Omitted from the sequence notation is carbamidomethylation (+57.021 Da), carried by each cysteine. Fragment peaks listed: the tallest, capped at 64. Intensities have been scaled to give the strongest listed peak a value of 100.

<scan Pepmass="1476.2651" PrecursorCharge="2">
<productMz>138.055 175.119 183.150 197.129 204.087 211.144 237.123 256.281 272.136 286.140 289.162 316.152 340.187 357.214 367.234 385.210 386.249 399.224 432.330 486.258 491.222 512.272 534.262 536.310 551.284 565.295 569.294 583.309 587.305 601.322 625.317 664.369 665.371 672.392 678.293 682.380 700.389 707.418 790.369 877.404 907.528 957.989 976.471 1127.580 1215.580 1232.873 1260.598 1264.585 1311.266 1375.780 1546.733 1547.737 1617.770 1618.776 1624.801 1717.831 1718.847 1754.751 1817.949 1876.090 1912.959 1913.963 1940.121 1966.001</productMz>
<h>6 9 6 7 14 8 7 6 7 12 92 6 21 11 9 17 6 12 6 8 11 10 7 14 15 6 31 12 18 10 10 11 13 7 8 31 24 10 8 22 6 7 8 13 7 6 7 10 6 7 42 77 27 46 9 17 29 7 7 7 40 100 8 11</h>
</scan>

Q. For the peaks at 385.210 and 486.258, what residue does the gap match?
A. The match is threonine (T): gap 101.048, residue mass 101.048.

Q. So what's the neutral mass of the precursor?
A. The neutral mass is 2950.516 Da, from (m/z − 1.00728) × 2.

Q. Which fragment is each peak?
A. y(1) +R 175.119, y(2) +N 289.162, y(4) +SN[Deamidated] 491.222, y(7) +LGE 790.369, y(8) +S 877.404, y(9) +V 976.471, y(15) 1546.733, y(16) +A 1617.770, y(19) +PVV 1912.959, b(3) +GLD 286.140, b(4) +V 385.210, b(5) +T 486.258, b(6) +T 587.305, b(7) +L 700.389, y(2)-NH3 272.136, b(6)-H2O 569.294, b(7)-H2O 682.380, a(4) 357.214, a(7) 672.392, internal DVT 316.152, internal PLE 340.187, internal PVVA 367.234, internal PLEPV 536.310, y(15) isotope 1547.737, y(16) isotope 1618.776

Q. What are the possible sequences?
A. {"GLDVTTLPLEPVVAPSVESAVSLGESN[Deamidated]NR": "98%"}

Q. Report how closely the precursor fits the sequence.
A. With a calculated m/z of 1476.2640, the error comes to +0.7 ppm.

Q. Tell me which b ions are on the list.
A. b3, b4, b5, b6 and b7.

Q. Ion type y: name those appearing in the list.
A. y1, y2, y4, y7, y8, y9, y15, y16 and y19.

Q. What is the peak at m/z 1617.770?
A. The peak at m/z 1617.770 is the ion y(16), which here means the last 16 residues (APSVESAVSLGESNNR), charge 1+.